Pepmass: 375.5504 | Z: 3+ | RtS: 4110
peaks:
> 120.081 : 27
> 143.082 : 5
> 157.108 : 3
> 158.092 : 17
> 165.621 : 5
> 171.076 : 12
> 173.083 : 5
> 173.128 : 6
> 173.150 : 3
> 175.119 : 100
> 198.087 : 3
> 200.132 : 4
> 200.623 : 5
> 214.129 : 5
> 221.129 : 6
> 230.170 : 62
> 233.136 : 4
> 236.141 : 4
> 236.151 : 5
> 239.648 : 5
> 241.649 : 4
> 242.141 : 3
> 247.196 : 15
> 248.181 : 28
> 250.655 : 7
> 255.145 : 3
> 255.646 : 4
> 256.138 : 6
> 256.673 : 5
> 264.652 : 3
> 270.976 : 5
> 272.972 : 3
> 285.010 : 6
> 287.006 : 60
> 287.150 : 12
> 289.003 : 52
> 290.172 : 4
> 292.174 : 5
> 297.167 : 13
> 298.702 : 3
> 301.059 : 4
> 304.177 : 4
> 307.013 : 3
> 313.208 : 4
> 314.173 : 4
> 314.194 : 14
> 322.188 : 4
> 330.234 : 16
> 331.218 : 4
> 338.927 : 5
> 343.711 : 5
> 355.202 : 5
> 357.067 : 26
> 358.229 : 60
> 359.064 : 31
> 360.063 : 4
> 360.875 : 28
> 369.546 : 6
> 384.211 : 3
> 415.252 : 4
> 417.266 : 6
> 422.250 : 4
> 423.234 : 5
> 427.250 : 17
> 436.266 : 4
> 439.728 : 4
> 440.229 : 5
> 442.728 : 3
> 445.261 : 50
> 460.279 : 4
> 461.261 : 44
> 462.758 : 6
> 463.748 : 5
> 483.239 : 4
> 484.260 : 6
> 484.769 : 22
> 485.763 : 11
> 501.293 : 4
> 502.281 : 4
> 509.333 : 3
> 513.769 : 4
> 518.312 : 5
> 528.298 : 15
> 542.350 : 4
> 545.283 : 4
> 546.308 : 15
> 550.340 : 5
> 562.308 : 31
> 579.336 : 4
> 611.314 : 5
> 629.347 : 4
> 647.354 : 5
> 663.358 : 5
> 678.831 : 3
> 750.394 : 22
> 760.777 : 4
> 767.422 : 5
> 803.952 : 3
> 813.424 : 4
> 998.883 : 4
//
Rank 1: [TMT6plex]-QSTTFRR
Chance of being right: 0.99
Alternative assignments: n/a
Molecular formula: C45[13C]4H82N15[15N]O14 | Share of listed intensity explained: 50% | Backbone bonds with an ion: 6 of 6 | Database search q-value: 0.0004 | Source protein: Eukaryotic translation initiation factor 4 gamma 2 (EIF4G2, P78344) | Residues: 159-165 | Protein's organism: Homo sapiens | Order not shown by the fragments: none
Peak identities: y1 +R = 175.12, y2 +R = 331.22, y3^2+ +F = 239.65, y4 +T = 579.34, y4^2+ = 290.17, y6 +ST = 767.42, y6^2+ = 384.21, b1 +[TMT6plex]-Q = 358.23, b2 +S = 445.26, b3 +T = 546.31, b4 +T = 647.35, y1-H2O = 157.11, y1-NH3 = 158.09, y2-H2O = 313.21, y2-NH3 = 314.19, y3-H2O = 460.28, y3-NH3 = 461.26, y4-NH3 = 562.31, y5-NH3 = 663.36, y6-NH3 = 750.39, b2-H2O = 427.25, b3-H2O = 528.30, b4-H2O = 629.35, a1 = 330.23, a2 = 417.27, a3 = 518.31, precursor-H2O^3+ = 369.55, internal FR = 304.18, imm. F = 120.08, intact tag = 230.17

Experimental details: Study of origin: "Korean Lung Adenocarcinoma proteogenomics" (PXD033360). Sampled organism(s): Homo sapiens. Conditions of this sample: material: lung tissue; clinical group: never-smoker lung adenocarcinoma without EGFR or ALK alteration; extract: tryptic peptides, high-pH reversed-phase fraction, global proteome; fraction: 11. Cleaved with trypsin. Instrument = Q Exactive; fragmentation = HCD.